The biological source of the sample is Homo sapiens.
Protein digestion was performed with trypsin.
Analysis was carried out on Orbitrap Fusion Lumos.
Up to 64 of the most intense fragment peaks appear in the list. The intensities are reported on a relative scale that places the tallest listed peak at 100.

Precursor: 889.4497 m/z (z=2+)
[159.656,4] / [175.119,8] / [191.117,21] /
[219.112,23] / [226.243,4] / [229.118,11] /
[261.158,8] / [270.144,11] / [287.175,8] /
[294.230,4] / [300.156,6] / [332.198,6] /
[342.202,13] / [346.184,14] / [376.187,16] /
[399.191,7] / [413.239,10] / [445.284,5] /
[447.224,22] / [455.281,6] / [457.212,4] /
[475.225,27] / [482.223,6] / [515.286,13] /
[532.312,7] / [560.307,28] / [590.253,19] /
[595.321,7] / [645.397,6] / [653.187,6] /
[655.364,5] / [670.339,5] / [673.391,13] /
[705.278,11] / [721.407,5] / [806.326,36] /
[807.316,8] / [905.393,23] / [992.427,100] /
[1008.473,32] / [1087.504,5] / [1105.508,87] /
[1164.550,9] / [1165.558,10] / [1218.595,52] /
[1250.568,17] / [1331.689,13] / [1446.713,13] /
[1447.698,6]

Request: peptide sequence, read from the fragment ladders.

At charge 2+, a precursor m/z of 889.4497 gives a neutral mass of 1776.885 Da.

y series | from C-terminus | start H2O + H+ (19.018):
y1 175.119: +156.101 = R
y3 346.184: +171.065 = a gap consistent with G + N
y4 475.225: +129.041 = E
y5 590.253: +115.028 = D
y6 705.278: +115.025 = D
y7 806.326: +101.048 = T
y8 905.393: +99.067 = V
y9 992.427: +87.034 = S
y10 1105.508: +113.081 = L/I
y11 1218.595: +113.087 = L/I
y12 1331.689: +113.094 = L/I
y13 1446.713: +115.024 = D
Subtracting the last y ion from MH+: 331.18 = a gap, left open

Take a proton (1.007) as the start and read the b series from the N-terminus:
b2 219.112: +218.105 = a gap consistent with A + F
b3 332.198: +113.086 = L/I
b4 447.224: +115.026 = D
b5 560.307: +113.083 = L/I
b6 673.391: +113.084 = L/I

Putting the steps together: (218.105 Da)LDLLLSVTDDE(171.065 Da)R. This is not a full sequence. L stands for leucine or isoleucine, which have the same mass.

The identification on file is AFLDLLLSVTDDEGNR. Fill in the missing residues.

218.105 = AF (calculated 218.106)
171.065 = GN (calculated 171.064)
Whole peptide: calculated 1776.889 Da, measured 1776.885.

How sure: 99%
Peak labels: 175.119 = y1, 346.184 = y3, 475.225 = y4, 590.253 = y5, 705.278 = y6, 806.326 = y7, 905.393 = y8, 992.427 = y9, 1105.508 = y10, 1218.595 = y11, 1331.689 = y12, 1446.713 = y13, 219.112 = b2, 332.198 = b3, 447.224 = b4, 560.307 = b5, 673.391 = b6, 457.212 = y4-H2O, 1087.504 = y10-H2O, 191.117 = a2, 532.312 = a5, 645.397 = a6, 229.118 = internal LD, 261.158 = internal FL, 342.202 = internal LDL, 376.187 = internal FLD